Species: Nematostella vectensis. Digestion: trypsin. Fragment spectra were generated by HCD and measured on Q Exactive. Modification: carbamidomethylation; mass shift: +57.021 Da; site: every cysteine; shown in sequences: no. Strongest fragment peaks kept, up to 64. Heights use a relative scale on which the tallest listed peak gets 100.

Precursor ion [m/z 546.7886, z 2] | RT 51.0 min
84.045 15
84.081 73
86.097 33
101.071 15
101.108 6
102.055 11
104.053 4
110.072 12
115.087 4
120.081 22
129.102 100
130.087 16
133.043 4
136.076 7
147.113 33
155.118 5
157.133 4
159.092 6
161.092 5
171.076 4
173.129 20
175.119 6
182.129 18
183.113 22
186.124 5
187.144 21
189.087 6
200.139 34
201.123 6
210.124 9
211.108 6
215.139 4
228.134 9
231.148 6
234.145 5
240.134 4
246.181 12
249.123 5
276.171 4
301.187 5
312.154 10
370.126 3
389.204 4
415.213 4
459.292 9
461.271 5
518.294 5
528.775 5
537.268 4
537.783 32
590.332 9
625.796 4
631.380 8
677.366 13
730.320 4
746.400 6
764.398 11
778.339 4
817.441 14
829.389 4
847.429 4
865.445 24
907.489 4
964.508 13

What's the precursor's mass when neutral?
1091.563 Da, which is the difference m/z − 1.00728 multiplied by 2.

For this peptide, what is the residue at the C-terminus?
It is lysine (K).

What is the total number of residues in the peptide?
Length: 11 residues.

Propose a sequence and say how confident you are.
QVTSSMGGVVK
Conf.: firm, 99%
Close rivals: none found

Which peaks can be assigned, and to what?
147.11  y1+
246.18  y2+
459.29  y5+
590.33  y6+
677.37  y7+
764.40  y8+
865.45  y9+
964.51  y10+
228.13  b2+
129.10  y1-H2O+
130.09  y1-NH3+
847.43  y9-H2O+
210.12  b2-H2O+
211.11  b2-NH3+
312.15  b3-NH3+
730.32  b8-H2O+
829.39  b9-H2O+
101.07  a1+
200.14  a2+
301.19  a3+
537.78  precursor-H2O++
84.05  immonium Q-NH3
84.08  immonium K-NH3
101.11  immonium K
104.05  immonium M

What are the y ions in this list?
y1, y2, y5, y6, y7, y8, y9 and y10.

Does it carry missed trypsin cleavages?
The peptide contains none.

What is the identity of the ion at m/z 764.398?
m/z 764.398 is identified as y8+, representing the last 8 residues (SSMGGVVK), charge 1+.

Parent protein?
Charged multivesicular body protein 1b (NEMVEDRAFT_v1g226856, A7S5F7), residues 88 to 98.